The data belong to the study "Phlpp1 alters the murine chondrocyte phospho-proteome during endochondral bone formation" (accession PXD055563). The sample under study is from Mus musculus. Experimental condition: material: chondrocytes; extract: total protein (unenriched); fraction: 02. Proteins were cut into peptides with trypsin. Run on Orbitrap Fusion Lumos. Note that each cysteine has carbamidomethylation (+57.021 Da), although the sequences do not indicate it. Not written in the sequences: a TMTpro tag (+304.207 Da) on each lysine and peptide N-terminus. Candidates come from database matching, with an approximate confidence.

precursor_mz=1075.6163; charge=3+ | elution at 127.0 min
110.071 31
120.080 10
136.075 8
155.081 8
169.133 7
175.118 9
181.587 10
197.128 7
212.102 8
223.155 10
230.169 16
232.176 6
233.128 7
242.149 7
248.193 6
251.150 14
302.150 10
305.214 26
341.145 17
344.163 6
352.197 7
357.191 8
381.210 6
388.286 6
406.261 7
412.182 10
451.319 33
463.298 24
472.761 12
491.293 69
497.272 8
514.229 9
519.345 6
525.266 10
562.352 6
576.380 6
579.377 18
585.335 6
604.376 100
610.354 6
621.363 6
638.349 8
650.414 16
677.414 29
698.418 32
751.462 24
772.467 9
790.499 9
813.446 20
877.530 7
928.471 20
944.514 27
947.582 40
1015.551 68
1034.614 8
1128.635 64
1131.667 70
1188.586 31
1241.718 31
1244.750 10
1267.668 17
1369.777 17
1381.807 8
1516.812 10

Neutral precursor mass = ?
3223.827 Da, calculated as (m/z − 1.00728) × 3.

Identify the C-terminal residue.
Lysine, i.e. K.

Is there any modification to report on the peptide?
Yes, it bears oxidation on M11.

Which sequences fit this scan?
WLPAGDALLQM(+15.99)ITIHLPSPVTAQK (almost certain, 99%)

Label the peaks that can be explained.
451.319 = y1; 579.377 = y2; 650.414 = y3; 751.462 = y4; 947.582 = y6; 1034.614 = y7; 1131.667 = y8; 1244.750 = y9; 1381.807 = y10; 491.293 = b1; 604.376 = b2; 772.467 = b4; 944.514 = b6; 1015.551 = b7; 1128.635 = b8; 1241.718 = b9; 1369.777 = b10; 1516.812 = b11; 562.352 = y2-NH3; 463.298 = a1; 576.380 = a2; 169.133 = int. PV-CO; 197.128 = int. PV; 223.155 = int. IH-CO; 242.149 = int. LQ; 251.150 = int. IH; 341.145 = int. PAGD; 352.197 = int. TIH; 381.210 = int. PSPV; 412.182 = int. PAGDA; 497.272 = int. PVTAQ; 525.266 = int. PAGDAL; 110.071 = imm. H; 305.214 = intact tag

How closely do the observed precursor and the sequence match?
That is an error of -0.5 ppm, since the calculated m/z is 1075.6169.

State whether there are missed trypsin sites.
No missed cleavages.

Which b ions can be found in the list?
b1, b2, b4, b6, b7, b8, b9, b10 and b11.

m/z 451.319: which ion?
The m/z 451.319 peak is y1, meaning the last residue (K), charge 1+.